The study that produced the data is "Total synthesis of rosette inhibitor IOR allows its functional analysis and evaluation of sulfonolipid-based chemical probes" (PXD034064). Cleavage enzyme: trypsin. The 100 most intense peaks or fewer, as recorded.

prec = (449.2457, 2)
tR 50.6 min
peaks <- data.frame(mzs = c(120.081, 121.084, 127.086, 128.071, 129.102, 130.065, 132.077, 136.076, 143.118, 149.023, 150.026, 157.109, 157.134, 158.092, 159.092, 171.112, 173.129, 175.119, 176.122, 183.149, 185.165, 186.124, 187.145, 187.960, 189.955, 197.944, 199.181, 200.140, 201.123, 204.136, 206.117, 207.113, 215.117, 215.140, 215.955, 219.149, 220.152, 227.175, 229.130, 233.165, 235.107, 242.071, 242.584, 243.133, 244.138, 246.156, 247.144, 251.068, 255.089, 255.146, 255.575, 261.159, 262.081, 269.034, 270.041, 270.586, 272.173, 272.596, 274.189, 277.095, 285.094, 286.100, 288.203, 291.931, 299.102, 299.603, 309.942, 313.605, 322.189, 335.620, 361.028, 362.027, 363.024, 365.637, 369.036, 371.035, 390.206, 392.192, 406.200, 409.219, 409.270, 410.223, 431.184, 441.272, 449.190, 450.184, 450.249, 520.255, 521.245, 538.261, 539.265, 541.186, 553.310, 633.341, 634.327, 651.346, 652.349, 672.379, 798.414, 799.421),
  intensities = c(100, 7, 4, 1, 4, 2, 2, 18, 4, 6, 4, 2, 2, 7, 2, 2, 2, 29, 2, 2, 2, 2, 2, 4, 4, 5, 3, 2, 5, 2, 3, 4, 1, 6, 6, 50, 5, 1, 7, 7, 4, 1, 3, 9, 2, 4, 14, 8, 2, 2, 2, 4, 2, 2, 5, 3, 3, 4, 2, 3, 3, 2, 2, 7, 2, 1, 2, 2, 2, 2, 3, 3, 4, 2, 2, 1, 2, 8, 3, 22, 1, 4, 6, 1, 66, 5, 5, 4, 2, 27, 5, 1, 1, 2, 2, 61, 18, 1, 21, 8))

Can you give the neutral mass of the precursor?
Mass (neutral) 896.477 Da, computed as (m/z − 1.00728) × 2.

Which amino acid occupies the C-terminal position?
Arginine, written R.

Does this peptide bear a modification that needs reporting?
No.

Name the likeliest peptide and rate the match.
1) VFLEYAR 99%

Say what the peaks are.
120.08  Imm-F
121.08  Imm-F 13C
136.08  Imm-Y
157.11  y(1)-H2O
158.09  y(1)-NH3
175.12  y(1)
176.12  y(1) 13C
207.11  int YA-CO
215.14  int LE-CO
219.15  a(2)
220.15  a(2) 13C
233.17  int FL-CO
235.11  int YA
243.13  int LE
244.14  int LE 13C
246.16  y(2)
247.14  b(2)
261.16  int FL
392.19  y(3)-NH3
406.20  int LEY
409.22  y(3)
410.22  y(3) 13C
520.26  y(4)-H2O
538.26  y(4)
539.27  y(4) 13C
633.34  y(5)-H2O
634.33  b(5)-H2O
651.35  y(5)
652.35  y(5) 13C
798.41  y(6)
799.42  y(6) 13C